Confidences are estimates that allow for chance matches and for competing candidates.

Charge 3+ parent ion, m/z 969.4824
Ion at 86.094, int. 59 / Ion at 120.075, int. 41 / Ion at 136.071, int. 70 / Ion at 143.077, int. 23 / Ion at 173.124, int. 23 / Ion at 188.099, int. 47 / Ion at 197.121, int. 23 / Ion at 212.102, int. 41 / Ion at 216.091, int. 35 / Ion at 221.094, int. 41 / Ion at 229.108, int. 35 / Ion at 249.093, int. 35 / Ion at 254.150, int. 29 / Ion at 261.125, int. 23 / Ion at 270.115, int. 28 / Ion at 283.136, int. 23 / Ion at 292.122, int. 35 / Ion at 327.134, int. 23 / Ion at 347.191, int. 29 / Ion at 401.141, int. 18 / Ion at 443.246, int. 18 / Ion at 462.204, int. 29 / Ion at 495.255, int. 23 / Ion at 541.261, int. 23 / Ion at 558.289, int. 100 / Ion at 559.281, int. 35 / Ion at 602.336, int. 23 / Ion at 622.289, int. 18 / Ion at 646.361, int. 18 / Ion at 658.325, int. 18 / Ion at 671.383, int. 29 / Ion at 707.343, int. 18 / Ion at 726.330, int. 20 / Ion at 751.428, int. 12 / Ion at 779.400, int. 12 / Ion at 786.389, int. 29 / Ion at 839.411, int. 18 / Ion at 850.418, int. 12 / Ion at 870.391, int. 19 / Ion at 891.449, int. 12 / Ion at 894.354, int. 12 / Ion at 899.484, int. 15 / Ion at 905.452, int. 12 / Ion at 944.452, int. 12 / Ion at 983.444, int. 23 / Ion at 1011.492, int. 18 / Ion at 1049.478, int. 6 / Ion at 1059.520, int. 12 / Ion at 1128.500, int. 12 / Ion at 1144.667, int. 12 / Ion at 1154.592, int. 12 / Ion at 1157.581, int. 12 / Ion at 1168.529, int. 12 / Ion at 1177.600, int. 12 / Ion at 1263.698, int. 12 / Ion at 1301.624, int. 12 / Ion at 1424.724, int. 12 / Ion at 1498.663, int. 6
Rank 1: NTYGAFASLELAQHFVEQNDLPNAEK
ID confidence: 0.90
Modifications: none
Monoisotopic mass: 2905.3883 Da
Matched intensity: 32%
Backbone bonds with an ion: 7 of 25
Neutral mass: 2905.425 Da
Order not shown by the fragments: N1-T2, Y3-L11, A12-V16, E17-N19, P22-N23, A24-K26
Annotated peaks:
Ion at 86.094, int. 59 immonium L/I / Ion at 120.075, int. 41 unassigned / Ion at 136.071, int. 70 unassigned / Ion at 143.077, int. 23 unassigned / Ion at 173.124, int. 23 unassigned / Ion at 188.099, int. 47 a(2) / Ion at 197.121, int. 23 unassigned / Ion at 212.102, int. 41 unassigned / Ion at 216.091, int. 35 b(2) / Ion at 221.094, int. 41 unassigned / Ion at 229.108, int. 35 unassigned / Ion at 249.093, int. 35 unassigned / Ion at 254.150, int. 29 unassigned / Ion at 261.125, int. 23 unassigned / Ion at 270.115, int. 28 unassigned / Ion at 283.136, int. 23 internal-PNA / Ion at 292.122, int. 35 unassigned / Ion at 327.134, int. 23 unassigned / Ion at 347.191, int. 29 y(3) / Ion at 401.141, int. 18 unassigned / Ion at 443.246, int. 18 internal-SLEL / Ion at 462.204, int. 29 unassigned / Ion at 495.255, int. 23 unassigned / Ion at 541.261, int. 23 y(5)-NH3 / Ion at 558.289, int. 100 y(5) / Ion at 559.281, int. 35 unassigned / Ion at 602.336, int. 23 unassigned / Ion at 622.289, int. 18 unassigned / Ion at 646.361, int. 18 unassigned / Ion at 658.325, int. 18 unassigned / Ion at 671.383, int. 29 y(6) / Ion at 707.343, int. 18 unassigned / Ion at 726.330, int. 20 unassigned / Ion at 751.428, int. 12 unassigned / Ion at 779.400, int. 12 unassigned / Ion at 786.389, int. 29 y(7) / Ion at 839.411, int. 18 unassigned / Ion at 850.418, int. 12 unassigned / Ion at 870.391, int. 19 y(15)++ / Ion at 891.449, int. 12 unassigned / Ion at 894.354, int. 12 unassigned / Ion at 899.484, int. 15 unassigned / Ion at 905.452, int. 12 unassigned / Ion at 944.452, int. 12 unassigned / Ion at 983.444, int. 23 unassigned / Ion at 1011.492, int. 18 y(9)-NH3 / Ion at 1049.478, int. 6 unassigned / Ion at 1059.520, int. 12 unassigned / Ion at 1128.500, int. 12 unassigned / Ion at 1144.667, int. 12 unassigned / Ion at 1154.592, int. 12 unassigned / Ion at 1157.581, int. 12 y(10) / Ion at 1168.529, int. 12 unassigned / Ion at 1177.600, int. 12 unassigned / Ion at 1263.698, int. 12 unassigned / Ion at 1301.624, int. 12 unassigned / Ion at 1424.724, int. 12 unassigned / Ion at 1498.663, int. 6 unassigned

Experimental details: Digest: trypsin.